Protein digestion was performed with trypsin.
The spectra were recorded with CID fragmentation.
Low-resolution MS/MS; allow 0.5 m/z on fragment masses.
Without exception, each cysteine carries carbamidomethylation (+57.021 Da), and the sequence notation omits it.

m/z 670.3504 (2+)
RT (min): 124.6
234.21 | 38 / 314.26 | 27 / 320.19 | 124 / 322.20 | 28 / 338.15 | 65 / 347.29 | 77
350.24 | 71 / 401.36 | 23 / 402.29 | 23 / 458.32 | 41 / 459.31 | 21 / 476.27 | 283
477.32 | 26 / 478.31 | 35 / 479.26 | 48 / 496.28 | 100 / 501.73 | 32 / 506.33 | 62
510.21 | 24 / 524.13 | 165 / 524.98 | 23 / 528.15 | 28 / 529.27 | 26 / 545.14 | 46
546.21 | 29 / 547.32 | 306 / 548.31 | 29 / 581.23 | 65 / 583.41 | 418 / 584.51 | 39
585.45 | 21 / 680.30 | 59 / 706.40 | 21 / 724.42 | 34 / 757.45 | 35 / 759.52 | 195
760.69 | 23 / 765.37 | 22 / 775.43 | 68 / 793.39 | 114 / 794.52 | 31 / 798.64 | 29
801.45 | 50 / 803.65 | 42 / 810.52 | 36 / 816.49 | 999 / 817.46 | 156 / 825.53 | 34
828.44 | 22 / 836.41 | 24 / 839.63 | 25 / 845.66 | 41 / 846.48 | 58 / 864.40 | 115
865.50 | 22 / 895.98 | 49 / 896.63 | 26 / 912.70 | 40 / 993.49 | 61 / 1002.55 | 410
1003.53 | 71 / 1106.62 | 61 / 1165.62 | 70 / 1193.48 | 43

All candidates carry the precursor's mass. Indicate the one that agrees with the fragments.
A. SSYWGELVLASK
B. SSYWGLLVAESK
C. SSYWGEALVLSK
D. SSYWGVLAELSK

D fits best. Looking at matched b and y ions, we get 12 for A, 12 for B, 14 for C and 19 for D.

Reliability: very high
Annotation:
| m/z | ion |
|---|---|
| 816.49 | y8 |
| 583.41 | y10++ |
| 1002.55 | y9 |
| 547.32 | y5 |
| 476.27 | y4 |
| 759.52 | y7 |
| 524.13 | b4 |
| 817.46 | y8 isotope |
| 320.19 | b3-H2O |
| 864.40 | b8 |
| 793.39 | b7 |
| 496.28 | a4 |
| 347.29 | y3 |
| 1003.53 | y9 isotope |
| 775.43 | b7-H2O |
| 581.23 | b5 |
| 338.15 | b3 |
| 506.33 | b4-H2O |
| 993.49 | b9 |
| 1106.62 | b10 |
| 680.30 | b6 |
| 846.48 | b8-H2O |
| 458.32 | y4-H2O |
| 234.21 | y2 |
| 794.52 | b7 isotope |
| 548.31 | y5 isotope |
| 477.32 | y4 isotope |
| 836.41 | a8 |
| 524.98 | b4 isotope |
| 760.69 | y7 isotope |
| 865.50 | b8 isotope |
| 765.37 | a7 |